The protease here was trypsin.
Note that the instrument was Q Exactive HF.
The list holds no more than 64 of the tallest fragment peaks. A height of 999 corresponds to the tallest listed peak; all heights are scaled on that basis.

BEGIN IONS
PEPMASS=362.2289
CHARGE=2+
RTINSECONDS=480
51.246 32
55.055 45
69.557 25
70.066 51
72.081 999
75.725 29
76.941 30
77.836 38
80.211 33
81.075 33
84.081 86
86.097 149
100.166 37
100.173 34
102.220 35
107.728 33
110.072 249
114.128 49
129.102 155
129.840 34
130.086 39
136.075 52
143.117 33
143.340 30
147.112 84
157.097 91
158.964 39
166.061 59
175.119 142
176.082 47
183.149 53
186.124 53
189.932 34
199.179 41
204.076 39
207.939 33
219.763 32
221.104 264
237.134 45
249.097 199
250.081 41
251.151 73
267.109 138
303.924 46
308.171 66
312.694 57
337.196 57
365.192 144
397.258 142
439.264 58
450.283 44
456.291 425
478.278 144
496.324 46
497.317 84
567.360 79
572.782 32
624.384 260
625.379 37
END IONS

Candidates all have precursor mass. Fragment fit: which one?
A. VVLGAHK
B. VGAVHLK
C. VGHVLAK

Option B, VGAVHLK. The counts of b and y ions that match are 3 for A, 7 for B and 5 for C.

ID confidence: probable, 95%
Peak assignments: imm V at 72.08, imm K-NH3 at 84.08, imm L/I at 86.10, imm H at 110.07, a2 at 129.10, y1-NH3 at 130.09, y1 at 147.11, b2 at 157.10, internal VH at 237.13, internal HL at 251.15, internal AVH at 308.17, y6^2 at 312.69, internal GAVH at 365.19, y3 at 397.26, y4 at 496.32, y5 at 567.36, y6 at 624.38